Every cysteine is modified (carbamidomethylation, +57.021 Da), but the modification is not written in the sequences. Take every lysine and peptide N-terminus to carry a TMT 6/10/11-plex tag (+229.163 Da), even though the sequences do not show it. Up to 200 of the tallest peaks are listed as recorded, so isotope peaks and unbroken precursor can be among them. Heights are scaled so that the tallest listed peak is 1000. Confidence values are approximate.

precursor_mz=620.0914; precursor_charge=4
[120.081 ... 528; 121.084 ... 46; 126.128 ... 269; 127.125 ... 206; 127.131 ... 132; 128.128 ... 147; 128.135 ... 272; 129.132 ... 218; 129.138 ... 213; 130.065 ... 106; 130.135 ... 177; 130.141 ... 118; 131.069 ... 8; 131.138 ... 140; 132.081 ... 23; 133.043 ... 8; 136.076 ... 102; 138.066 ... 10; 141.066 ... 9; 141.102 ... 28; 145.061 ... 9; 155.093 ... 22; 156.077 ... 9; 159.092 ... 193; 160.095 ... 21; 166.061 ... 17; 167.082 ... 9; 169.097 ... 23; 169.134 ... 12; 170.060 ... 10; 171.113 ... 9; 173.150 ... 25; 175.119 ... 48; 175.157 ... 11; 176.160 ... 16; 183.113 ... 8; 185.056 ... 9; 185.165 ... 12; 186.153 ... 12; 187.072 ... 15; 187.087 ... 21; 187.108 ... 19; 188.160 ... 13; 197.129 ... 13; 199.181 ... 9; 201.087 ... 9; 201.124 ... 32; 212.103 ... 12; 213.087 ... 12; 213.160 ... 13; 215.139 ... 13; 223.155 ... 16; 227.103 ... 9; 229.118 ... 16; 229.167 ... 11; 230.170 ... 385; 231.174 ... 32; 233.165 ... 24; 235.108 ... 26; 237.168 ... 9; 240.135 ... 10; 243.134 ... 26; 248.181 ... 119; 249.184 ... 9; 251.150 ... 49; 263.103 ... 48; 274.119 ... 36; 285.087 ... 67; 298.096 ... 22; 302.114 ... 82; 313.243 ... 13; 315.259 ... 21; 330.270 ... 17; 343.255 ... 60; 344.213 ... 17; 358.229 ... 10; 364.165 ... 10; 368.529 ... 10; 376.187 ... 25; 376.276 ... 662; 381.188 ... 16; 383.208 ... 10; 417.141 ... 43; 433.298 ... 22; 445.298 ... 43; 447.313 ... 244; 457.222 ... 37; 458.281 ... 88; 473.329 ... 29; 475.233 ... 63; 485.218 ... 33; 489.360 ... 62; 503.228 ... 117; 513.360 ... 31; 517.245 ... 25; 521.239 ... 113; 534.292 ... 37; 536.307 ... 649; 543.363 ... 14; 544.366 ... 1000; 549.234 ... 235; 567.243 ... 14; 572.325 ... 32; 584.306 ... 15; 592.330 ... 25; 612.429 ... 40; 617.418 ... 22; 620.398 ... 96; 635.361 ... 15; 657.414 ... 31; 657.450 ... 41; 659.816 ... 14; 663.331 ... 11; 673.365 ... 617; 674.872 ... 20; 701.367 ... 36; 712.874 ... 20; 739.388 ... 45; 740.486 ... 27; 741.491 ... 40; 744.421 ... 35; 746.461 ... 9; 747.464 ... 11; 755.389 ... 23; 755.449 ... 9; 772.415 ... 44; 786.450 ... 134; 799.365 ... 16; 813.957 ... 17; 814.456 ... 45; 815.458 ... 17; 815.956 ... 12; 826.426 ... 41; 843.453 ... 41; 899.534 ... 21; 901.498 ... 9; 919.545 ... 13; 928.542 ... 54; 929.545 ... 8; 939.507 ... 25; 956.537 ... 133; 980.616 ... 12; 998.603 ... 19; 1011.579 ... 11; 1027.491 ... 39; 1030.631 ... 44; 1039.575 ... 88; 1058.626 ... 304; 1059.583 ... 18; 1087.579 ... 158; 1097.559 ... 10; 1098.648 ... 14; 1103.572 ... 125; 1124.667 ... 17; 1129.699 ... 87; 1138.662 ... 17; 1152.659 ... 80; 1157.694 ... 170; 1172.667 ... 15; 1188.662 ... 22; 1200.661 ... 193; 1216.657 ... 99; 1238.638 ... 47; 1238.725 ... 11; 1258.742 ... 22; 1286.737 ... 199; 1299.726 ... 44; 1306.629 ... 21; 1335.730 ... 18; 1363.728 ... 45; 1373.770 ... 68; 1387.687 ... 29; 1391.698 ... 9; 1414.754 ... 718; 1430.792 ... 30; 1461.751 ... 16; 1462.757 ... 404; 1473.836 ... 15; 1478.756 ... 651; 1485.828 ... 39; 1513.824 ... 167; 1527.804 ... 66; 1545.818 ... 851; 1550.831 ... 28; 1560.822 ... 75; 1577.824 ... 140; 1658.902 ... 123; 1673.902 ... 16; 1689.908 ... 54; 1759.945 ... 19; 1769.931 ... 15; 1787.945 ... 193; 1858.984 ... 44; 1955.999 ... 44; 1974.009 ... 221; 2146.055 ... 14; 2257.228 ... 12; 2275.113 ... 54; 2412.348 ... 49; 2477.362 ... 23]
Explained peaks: nothing assigned
Possible peptides: no confident match
Precursor neutral mass: 2476.336 Da

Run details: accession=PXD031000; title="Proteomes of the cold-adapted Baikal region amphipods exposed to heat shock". For digestion, trypsin was used. Spectra from Q Exactive. Multiply charged fragments may be listed at their singly charged m/z, since the data were charge-deconvoluted.